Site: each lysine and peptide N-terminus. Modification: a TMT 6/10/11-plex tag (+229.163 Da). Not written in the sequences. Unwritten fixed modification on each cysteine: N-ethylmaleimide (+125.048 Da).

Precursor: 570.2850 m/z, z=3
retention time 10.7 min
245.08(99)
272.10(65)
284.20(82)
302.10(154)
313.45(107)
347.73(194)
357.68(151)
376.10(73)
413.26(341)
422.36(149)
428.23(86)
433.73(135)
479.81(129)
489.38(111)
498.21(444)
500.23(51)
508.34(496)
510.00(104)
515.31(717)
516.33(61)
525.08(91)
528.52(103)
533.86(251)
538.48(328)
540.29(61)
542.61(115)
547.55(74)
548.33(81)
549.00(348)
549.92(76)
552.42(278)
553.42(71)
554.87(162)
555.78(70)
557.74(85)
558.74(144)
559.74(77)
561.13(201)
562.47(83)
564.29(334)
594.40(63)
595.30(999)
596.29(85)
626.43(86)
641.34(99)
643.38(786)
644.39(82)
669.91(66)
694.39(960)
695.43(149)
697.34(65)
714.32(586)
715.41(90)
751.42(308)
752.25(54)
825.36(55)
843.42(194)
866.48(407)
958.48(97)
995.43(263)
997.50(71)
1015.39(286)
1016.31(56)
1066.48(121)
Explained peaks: 694.39 = y5 | 515.31 = b3 | 714.32 = b5 | 508.34 = b8++ | 498.21 = y8++ | 866.48 = y7 | 413.26 = b6-H2O++ | 564.29 = precursor-H2O+++ | 1015.39 = b8 | 995.43 = y8 | 843.42 = b6 | 347.73 = y5++ | 422.36 = b6++ | 695.43 = y5 iso1 | 433.73 = y7++ | 489.38 = y8-H2O++ | 715.41 = b5 iso1 | 562.47 = y9++ | 548.33 = y4-NH3 | 997.50 = b8-H2O | 697.34 = b5-NH3 | 272.10 = y2-NH3 | 516.33 = b3 iso1 | 1016.31 = b8 iso1 | 825.36 = b6-H2O
Possible sequences:
* VGEAQETAEEFNR (prob. 90%)
Modified residues: only the fixed ones; Formula: C69[13C]4H114N19[15N]O27; Theoretical neutral mass: 1707.8267 Da; Error: +3.8 ppm; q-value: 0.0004; Observed mass: 1707.833 Da; Order taken from the database: V1-E3, T7-A8, E9-R13

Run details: Derived from Mus musculus. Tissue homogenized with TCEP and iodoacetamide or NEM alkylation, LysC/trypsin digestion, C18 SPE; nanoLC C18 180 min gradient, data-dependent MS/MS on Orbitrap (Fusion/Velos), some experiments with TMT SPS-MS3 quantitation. The proteins underwent trypsin digestion. The measurements used LTQ Orbitrap Velos as the mass spectrometer and CID for fragmentation. Fragment masses are of low resolution, good to about 0.5 m/z.